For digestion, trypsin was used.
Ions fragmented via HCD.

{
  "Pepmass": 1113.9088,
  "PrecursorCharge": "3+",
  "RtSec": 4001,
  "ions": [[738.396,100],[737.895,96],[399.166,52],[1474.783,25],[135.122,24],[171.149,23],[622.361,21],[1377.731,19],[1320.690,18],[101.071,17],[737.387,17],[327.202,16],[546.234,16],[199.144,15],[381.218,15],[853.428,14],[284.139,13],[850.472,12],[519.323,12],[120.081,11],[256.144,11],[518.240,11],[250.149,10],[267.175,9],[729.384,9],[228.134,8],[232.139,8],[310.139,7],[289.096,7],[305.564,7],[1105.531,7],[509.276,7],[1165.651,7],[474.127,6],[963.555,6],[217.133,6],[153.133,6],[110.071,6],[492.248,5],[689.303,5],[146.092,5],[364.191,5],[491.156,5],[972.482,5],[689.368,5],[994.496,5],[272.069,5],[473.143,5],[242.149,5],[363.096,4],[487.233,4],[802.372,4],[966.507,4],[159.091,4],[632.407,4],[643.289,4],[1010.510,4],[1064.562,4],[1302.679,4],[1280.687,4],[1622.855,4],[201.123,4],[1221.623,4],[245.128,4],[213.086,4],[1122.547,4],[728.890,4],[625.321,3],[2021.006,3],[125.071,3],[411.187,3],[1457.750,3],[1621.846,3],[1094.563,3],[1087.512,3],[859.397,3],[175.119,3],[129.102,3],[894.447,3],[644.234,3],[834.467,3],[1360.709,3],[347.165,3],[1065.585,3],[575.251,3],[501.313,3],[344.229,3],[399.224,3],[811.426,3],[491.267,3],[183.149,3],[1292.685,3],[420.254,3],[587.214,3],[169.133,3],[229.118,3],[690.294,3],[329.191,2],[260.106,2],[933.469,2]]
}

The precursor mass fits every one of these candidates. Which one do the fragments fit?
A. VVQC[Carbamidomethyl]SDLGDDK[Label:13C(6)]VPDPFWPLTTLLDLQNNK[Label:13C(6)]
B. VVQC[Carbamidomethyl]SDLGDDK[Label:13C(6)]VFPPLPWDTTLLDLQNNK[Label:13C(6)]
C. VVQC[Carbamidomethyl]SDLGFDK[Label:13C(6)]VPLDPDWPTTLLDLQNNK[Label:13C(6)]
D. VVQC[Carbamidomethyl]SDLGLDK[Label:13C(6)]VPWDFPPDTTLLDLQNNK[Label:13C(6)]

D

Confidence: 99%
Peak identities: 101.071 is imm. Q, 120.081 is imm. F, 135.122 is y1-H2O, 153.133 is y1, 159.091 is imm. W, 171.149 is a2, 199.144 is b2, 201.123 is internal-DL-CO, 213.086 is internal-PD, 217.133 is internal-FP-CO, 228.134 is internal-VQ, 229.118 is internal-DL, 242.149 is internal-LQ, 245.128 is internal-FP, 250.149 is y2-NH3, 256.144 is internal-PW-CO, 267.175 is y2, 284.139 is internal-PW, 289.096 is internal-QC[Carbamidomethyl], 310.139 is internal-PPD, 327.202 is b3, 363.096 is internal-C[Carbamidomethyl]SD, 364.191 is y3-NH3, 381.218 is y3, 399.166 is internal-PWD, 399.224 is internal-DLGL, 411.187 is internal-PPDT, 420.254 is internal-GLDK[Label:13C(6)], 487.233 is b4, 491.156 is internal-QC[Carbamidomethyl]SD, 491.267 is y4-H2O, 492.248 is y4-NH3, 509.276 is y4, 546.234 is internal-PWDF, 622.361 is y5, 625.321 is internal-PPDTTL, 643.289 is internal-PWDFP, 689.368 is y12 2+, 728.890 is y13-H2O 2+, 729.384 is y13-NH3 2+, 737.387 is y6, 737.895 is y13 2+, 738.396 is y13 2+ isotope, 802.372 is b7, 811.426 is y14 2+, 850.472 is y7, 859.397 is b8, 933.469 is b16 2+, 963.555 is y8, 972.482 is b9, 1010.510 is y17 2+, 1087.512 is b10, 1165.651 is y10, 1221.623 is b11, 1280.687 is y11, 1302.679 is b12-H2O, 1320.690 is b12, 1360.709 is y12-NH3, 1377.731 is y12, 1457.750 is y13-NH3, 1474.783 is y13, 1621.846 is y14, 1622.855 is y14 isotope